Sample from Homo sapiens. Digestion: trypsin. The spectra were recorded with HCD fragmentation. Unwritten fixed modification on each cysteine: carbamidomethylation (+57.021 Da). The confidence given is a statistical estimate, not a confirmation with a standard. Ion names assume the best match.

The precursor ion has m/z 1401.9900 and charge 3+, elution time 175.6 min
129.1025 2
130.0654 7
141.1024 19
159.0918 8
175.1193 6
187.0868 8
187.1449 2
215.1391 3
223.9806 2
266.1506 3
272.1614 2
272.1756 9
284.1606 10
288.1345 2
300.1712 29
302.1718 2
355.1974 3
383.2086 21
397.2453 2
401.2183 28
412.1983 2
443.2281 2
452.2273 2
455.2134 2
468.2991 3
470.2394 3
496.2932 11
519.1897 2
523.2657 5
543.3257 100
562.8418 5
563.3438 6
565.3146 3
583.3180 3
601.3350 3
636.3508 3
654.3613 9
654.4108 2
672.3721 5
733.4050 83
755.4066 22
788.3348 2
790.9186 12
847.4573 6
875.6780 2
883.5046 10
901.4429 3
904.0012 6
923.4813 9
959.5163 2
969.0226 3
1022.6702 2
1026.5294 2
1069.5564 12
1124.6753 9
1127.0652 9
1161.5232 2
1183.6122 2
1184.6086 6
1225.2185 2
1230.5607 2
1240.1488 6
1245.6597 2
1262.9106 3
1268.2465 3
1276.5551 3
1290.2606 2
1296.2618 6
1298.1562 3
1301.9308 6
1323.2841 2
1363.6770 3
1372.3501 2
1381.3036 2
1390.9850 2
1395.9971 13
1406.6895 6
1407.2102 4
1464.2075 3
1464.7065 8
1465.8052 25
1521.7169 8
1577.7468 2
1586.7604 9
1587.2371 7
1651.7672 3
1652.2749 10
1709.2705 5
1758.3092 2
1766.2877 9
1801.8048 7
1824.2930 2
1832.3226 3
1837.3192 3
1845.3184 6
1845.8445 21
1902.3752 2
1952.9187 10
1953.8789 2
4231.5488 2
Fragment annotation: 175.12 = y1 +R, 543.33 = y5, 272.16 = y5++, 755.41 = y7 +PD, 883.50 = y8 +K, 1124.68 = y10 +LK, 562.84 = y10++, 1465.81 = y13 +PED, 733.41 = y13++, 790.92 = y14++ +D, 847.46 = y15++ +L, 904.00 = y16++ +L, 1069.56 = y19++ +SDE, 1127.07 = y20++ +D, 1183.61 = y21++ +I, 1240.15 = y22++ +L, 1406.69 = y25++ +SMD, 1464.21 = y26++ +D, 1521.72 = y27++ +D, 1651.77 = y29++ +ME, 1709.27 = y30++ +D, 1766.29 = y31++ +N, 1801.80 = y32++ +A, 1845.32 = y33++ +S, 1268.25 = y34+++ +L, 1301.93 = y35+++ +T, 300.17 = b2 +LW, 401.22 = b3 +T, 601.34 = b5 +LS, 672.37 = b6 +A, 901.44 = b8 +ND, 1161.52 = b10 +ME, 1276.56 = b11 +D, 959.52 = y17-H2O++, 1577.75 = y28-NH3++, 383.21 = b3-H2O, 496.29 = b4-H2O, 583.32 = b5-H2O, 654.36 = b6-H2O, 272.18 = a2, 1396.00 = prec-NH3+++, 187.14 = TL-CO internal, 215.14 = TL internal, 284.16 = TLS-H2O internal, 288.13 = WT internal, 302.17 = TLS internal, 455.21 = LDPE internal, 159.09 = W immonium, 563.34 = y10++ iso1, 1464.71 = y26++ iso1, 1652.27 = y29++ iso1
Potential peptides:
1. LWTLSANDMEDDSMDLIDSDELLDPEDLKKPDPASLR via the M+1 peak (0.90)
Formula: C179H284N44O68S2
Theoretical neutral mass: 4201.9559 Da
Matched intensity: 74%
Measured neutral mass: 4202.948 Da (M+1 peak)